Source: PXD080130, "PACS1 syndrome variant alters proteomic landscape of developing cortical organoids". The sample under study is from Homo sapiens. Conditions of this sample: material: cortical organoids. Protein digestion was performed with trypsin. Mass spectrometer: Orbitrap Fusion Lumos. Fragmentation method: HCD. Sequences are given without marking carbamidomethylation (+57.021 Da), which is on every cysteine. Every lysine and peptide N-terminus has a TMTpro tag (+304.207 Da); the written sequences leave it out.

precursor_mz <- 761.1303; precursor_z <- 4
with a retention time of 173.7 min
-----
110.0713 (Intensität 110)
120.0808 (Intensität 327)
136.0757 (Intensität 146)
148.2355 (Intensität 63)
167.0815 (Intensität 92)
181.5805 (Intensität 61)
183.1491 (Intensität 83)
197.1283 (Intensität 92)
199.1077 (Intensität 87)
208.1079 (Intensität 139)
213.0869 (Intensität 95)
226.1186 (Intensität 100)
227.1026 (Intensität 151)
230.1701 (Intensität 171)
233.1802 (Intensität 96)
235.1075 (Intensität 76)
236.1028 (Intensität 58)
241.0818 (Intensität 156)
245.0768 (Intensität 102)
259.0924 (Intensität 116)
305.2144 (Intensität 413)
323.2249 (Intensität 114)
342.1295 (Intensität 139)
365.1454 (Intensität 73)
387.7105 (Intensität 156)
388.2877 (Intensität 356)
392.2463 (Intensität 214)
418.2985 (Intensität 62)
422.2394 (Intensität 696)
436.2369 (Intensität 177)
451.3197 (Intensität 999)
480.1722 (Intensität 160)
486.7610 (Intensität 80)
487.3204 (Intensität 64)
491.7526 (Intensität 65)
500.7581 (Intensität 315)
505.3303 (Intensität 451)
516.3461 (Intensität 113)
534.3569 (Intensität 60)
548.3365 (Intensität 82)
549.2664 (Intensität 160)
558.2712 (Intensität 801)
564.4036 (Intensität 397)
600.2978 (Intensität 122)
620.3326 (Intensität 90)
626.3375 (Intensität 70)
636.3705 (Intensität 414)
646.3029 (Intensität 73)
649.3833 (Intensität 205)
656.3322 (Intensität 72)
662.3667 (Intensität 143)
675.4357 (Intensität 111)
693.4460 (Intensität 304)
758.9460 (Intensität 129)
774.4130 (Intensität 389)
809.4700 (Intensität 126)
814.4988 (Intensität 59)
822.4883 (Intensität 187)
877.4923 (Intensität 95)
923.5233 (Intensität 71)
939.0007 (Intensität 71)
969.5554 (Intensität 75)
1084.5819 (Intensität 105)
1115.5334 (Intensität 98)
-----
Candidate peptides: {"SLMS(ph)S(ph)PEDLTKDFEELK": "98%"}
Modified residues: phosphorylation on S4 and phosphorylation on S5
Calculated mass: 3040.4939 Da
Mass error: -0.6 ppm
Share of listed intensity explained: 41%
Source protein: Microtubule-associated protein 1B (MAP1B, P46821)
Taxon: Homo sapiens
Fragment assignments: [(451.3197, "y1"), (505.3303, "b2"), (636.3705, "b3"), (305.2144, "cleaved tag"), (564.4036, "y2"), (120.0808, "immonium F"), (693.4460, "y3"), (392.2463, "b1"), (649.3833, "int TKD"), (822.4883, "y4"), (342.1295, "int PED"), (758.9460, "y7++"), (809.4700, "y8++"), (675.4357, "y3-H2O"), (1084.5819, "y6"), (969.5554, "y5"), (923.5233, "y10++"), (487.3204, "b2-H2O")]